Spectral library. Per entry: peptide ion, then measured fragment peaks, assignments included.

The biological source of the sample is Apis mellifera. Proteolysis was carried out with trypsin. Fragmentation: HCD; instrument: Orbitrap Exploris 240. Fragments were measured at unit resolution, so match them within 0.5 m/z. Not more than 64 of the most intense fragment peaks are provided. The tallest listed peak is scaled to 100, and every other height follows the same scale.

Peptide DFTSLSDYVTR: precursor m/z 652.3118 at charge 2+
120.14 20 F immonium
129.13 3
130.21 3
136.20 6 Y immonium
143.21 5
161.19 4
171.20 9
173.23 7
175.17 19 y1
176.16 3
186.23 2
189.18 5
190.14 3
199.25 3
201.19 5
217.22 6
221.18 3
227.23 3
231.18 2
235.21 100 a2
235.63 6
236.20 11
244.22 4
245.20 3
249.23 4
259.18 7 y2-NH3
263.17 31 b2
264.17 3
272.22 3
276.25 7 y2
284.24 4
300.17 4
303.23 3
316.24 3
318.21 6
325.20 3
328.19 3
331.37 4
346.22 13 b3-H2O
347.17 3
358.21 4 y3-NH3
364.21 7 b3
366.17 5
375.26 6 y3
387.21 2
388.16 3
415.24 11
416.17 3
433.25 8 b4-H2O
493.28 2
538.40 35 y4
539.36 9 y4+i
568.42 3
654.35 4
740.48 52 y6
741.39 19 y6+i
853.53 25 y7
854.46 10 y7+i
922.58 2 y8-H2O
940.55 35 y8
941.50 18 y8+i
1023.59 3 y9-H2O
1041.62 25 y9
1042.62 12 y9+i
Certainty: 0.99

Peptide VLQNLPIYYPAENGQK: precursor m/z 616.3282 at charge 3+
147.22 47 y1
155.09 100
156.10 19
159.19 18
169.18 31
173.24 28
175.22 18
183.20 33
185.25 29 a2
187.22 65
201.23 26
211.19 23
213.30 17 b2
215.16 28
217.16 21
226.16 29
227.20 25
228.21 27
242.21 20
243.18 31
244.22 22
245.16 18
254.24 37
262.25 29
263.24 17
298.27 20
299.25 25
300.25 18
313.28 18 a3
323.23 31 b3-H2O
327.25 18
331.25 19
332.24 17
339.24 20
341.24 35 b3
342.20 16
356.25 21
372.28 29 y7²⁺
374.25 17
399.23 18
412.29 17
426.32 16
446.31 22 y4
455.28 18 b4
462.29 36 b8-H2O²⁺
469.30 16
486.28 17
537.36 18
540.35 16
568.33 31 b5
575.36 21 y5
599.28 18
629.43 18
646.38 24 y6
648.39 17 b6-NH3
649.44 16
657.37 19
743.41 81 y7
744.39 39 y7+i
778.48 22 b7
785.52 30
977.60 25
978.58 40
1134.75 23
Certainty: 0.99

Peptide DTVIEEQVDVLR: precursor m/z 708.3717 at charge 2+
120.10 70
129.13 43
130.13 31
131.17 18
136.19 72
147.20 28
157.21 20 y1-H2O
159.18 27
166.13 18
169.12 17
173.22 26
175.21 57 y1
183.15 28
185.27 70
187.16 29
189.09 23 a2
199.18 62 b2-H2O
200.17 19
201.20 23
203.15 17
211.27 18
213.19 41
214.11 22
215.25 25
216.16 18
217.13 48 b2
226.13 21
227.20 19
228.17 27
229.18 22
230.15 20
233.17 22
243.14 28
244.21 35
245.12 18
253.22 22
261.21 18
270.27 17 y2-H2O
271.18 18 y2-NH3
277.18 19
279.21 20
284.20 18
288.18 44 y2 or a3
298.27 100 b3-H2O
299.25 28
313.22 18
316.18 28 b3
327.18 26
343.22 18
344.23 18
357.18 21
387.22 44 y3
429.21 21 b4
502.26 26 y4
601.35 30 y5
690.43 21
729.41 34 y6
847.44 36
858.59 48 y7
859.45 20 y7+i
987.67 85 y8
988.61 39 y8+i
1100.67 48 y9
1101.71 28 y9+i
Certainty: 0.99

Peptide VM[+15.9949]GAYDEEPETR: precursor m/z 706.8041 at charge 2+
129.24 3
136.20 10 Y immonium
141.27 3
155.24 9
166.20 100
167.15 10
175.25 12 y1
177.17 3
183.22 15
184.20 4
205.17 19
212.20 7
227.21 4
230.15 10 b2-NH3
231.18 3
240.22 8
244.22 3
245.18 3
247.26 25 b2
248.23 7
249.22 3
259.21 5 y2-NH3
276.25 43 y2 or a3
277.22 7
279.24 3
283.23 5
286.23 3 b3-H2O
304.25 32 b3
305.24 6
311.25 3
328.29 3
347.28 10 a4
348.26 3
361.20 3
375.25 10 b4
376.19 4 b4+i
411.23 3
439.23 3
485.34 13 y4-NH3
486.31 4 y4-NH3+i
502.33 49 y4
503.35 15 y4+i
504.35 3
510.34 3 a5
631.41 17 y5
632.40 5 y5+i
643.43 3
674.91 3
675.36 4
742.39 3 y6-H2O
760.45 28 y6
761.44 13 y6+i
762.38 4
875.55 29 y7
876.48 15 y7+i
877.47 4
1038.60 37 y8
1039.56 22 y8+i
1040.55 9
1109.60 9 y9
1110.55 7 y9+i
1166.65 62 y10
1167.62 44 y10+i
1168.59 17
Certainty: 0.99